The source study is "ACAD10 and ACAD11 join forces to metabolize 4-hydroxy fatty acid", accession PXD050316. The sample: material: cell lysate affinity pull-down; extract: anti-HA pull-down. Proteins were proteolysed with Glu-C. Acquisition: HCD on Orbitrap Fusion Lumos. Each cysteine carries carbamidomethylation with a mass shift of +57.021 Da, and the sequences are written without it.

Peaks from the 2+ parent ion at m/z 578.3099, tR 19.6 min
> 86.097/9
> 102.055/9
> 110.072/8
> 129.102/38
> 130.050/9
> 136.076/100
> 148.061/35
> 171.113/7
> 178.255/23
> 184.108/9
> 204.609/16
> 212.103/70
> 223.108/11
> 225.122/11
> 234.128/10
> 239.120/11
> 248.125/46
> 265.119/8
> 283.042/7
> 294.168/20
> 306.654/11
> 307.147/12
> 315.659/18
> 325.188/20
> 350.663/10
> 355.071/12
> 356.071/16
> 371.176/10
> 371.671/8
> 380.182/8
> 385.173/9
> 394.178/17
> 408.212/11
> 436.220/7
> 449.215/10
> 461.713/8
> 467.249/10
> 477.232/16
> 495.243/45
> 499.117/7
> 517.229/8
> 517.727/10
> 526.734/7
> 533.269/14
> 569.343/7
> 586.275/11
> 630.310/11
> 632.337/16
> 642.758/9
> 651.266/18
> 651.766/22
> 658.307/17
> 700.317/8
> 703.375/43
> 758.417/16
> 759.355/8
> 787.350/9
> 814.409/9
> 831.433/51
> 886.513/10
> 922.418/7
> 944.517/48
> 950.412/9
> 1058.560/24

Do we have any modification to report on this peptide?
No, nothing to report.

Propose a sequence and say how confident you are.
PNIQAVRTQE (high, 99%)

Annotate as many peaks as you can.
86.097: imm. L/I, 102.055: imm. E, 130.050: y1-H2O, 148.061: y1, 184.108: a2, 212.103: b2, 325.188: b3, 436.220: b4-NH3, 533.269: y4, 632.337: y5, 703.375: y6, 814.409: y7-NH3, 831.433: y7, 944.517: y8, 1058.560: y9

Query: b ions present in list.
b2 and b3.